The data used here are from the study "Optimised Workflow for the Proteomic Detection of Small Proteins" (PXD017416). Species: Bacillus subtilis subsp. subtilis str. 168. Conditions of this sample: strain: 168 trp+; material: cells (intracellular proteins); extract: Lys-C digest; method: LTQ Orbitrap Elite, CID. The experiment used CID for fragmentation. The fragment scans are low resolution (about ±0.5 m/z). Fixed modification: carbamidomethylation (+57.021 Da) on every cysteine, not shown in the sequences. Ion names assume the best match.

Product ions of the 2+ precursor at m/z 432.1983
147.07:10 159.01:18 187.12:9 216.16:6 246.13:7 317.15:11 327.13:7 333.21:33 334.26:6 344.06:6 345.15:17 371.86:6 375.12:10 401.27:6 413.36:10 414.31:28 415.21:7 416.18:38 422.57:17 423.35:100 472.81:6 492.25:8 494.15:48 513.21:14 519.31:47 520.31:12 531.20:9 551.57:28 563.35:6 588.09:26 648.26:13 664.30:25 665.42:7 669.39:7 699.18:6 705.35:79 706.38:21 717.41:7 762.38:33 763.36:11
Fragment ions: y1 +K at 147.07, y2 +W at 333.21, y4 +GE at 519.31, y5 +E at 648.26, y6 +G at 705.35, y7 +G at 762.38, b3 +TGG at 216.16, b4 +E at 345.15, b6 +GE at 531.20, b7 +W at 717.41, b4-H2O at 327.13, b6-H2O at 513.21, b7-H2O at 699.18, a4 at 317.15, precursor-H2O^2+ at 423.35, y4 iso1 at 520.31, y6 iso1 at 706.38, y7 iso1 at 763.36
Top hit: TGGEGEWK, probability 99%
Modifications: none
Formula: C37H54N10O14
Calculated mass: 862.3821 Da
Precursor mass error: -0.1 ppm
Matched intensity: 57%
Bond coverage: 6 of 7
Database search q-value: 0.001
Protein match: Putative efflux system protein YvrP (yvrP, O35007)
Protein positions: 251-258
Organism: Bacillus subtilis
Stretches of unproven order: G5-E6